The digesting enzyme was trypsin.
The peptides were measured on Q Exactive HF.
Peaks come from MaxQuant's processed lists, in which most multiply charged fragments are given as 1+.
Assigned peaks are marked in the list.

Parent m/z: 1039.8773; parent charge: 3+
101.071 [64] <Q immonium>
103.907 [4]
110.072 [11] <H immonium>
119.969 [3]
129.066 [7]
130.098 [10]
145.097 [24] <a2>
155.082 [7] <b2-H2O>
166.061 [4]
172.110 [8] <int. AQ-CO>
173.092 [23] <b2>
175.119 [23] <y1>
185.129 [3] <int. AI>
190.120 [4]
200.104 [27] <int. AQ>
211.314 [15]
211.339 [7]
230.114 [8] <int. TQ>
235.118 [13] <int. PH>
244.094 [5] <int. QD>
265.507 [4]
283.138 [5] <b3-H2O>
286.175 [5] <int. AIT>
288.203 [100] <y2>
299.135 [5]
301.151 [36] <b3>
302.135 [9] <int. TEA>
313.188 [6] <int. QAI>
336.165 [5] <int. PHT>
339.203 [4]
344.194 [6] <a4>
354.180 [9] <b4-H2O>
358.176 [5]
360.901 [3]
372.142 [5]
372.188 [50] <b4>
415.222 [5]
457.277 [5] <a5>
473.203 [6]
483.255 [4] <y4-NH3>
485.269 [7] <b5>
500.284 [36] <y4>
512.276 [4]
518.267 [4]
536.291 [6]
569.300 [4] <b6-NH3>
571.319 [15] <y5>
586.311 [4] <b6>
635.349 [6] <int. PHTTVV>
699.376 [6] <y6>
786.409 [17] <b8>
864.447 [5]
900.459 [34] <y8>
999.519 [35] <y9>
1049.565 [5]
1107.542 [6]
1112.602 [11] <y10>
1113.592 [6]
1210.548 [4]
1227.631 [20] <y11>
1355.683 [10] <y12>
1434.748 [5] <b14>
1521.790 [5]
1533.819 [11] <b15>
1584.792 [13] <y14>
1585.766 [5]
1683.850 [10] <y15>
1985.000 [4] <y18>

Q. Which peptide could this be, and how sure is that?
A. TAQAITEALPHTTVVTQQDIVNSQAPDLR
P(correct): 0.99
Not ruled out: n/a

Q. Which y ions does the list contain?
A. y1, y2, y4, y5, y6, y8, y9, y10, y11, y12, y14, y15 and y18.

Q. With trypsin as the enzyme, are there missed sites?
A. None present.

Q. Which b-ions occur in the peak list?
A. b2, b3, b4, b5, b6, b8, b14 and b15.

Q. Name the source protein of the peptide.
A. TonB-dependent receptor (E6A55_15150, A0AAE5ZFL4), residues 63 to 91; number of other genes with the same peptide: 1.